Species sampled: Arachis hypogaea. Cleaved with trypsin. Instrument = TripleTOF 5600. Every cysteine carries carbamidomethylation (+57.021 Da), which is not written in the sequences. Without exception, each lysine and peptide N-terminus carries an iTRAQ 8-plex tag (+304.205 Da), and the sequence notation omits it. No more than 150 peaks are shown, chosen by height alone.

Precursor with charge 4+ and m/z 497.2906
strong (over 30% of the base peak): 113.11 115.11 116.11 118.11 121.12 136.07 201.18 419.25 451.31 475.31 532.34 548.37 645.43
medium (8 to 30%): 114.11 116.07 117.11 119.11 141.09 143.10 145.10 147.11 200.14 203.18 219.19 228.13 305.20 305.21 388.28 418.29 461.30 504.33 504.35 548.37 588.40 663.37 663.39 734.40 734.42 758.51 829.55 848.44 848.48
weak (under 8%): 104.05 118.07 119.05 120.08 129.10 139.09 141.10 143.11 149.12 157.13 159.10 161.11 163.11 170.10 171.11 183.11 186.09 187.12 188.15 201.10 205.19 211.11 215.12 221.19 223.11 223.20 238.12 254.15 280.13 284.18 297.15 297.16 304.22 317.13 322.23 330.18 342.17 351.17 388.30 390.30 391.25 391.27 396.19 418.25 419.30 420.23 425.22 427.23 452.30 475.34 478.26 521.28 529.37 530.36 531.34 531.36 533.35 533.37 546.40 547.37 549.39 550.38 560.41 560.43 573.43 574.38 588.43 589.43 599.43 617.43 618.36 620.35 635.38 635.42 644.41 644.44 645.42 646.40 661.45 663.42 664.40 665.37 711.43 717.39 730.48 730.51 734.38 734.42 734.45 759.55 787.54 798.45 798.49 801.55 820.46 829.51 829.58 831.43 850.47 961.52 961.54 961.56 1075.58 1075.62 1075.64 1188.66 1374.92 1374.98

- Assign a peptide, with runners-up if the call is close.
  NIMANLNLSYPK
Confidence: 0.99

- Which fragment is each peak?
  419.25 is b1, 136.07 is immonium Y, 532.34 is b2, 548.37 is y2, 451.31 is y1, 115.11 is reporter ion, 116.11 is reporter ion, 113.11 is reporter ion, 118.11 is reporter ion, 121.12 is reporter ion, 305.21 is cleaved tag, 114.11 is reporter ion, 119.11 is reporter ion, 117.11 is reporter ion, 663.37 is b3, 848.44 is b5, 734.42 is b4, 504.35 is a2, 104.05 is immonium M, 317.13 is int MAN, 391.27 is a1, 961.54 is b6, 1075.58 is b7, 711.43 is y3, 530.36 is y2-H2O, 798.45 is y4, 618.36 is y8-NH3^2+, 1188.66 is b8, 531.36 is y2-H2O 13C, 717.39 is b4-NH3, 831.43 is b5-NH3, 820.46 is a5, 635.38 is a3, 531.34 is y2-NH3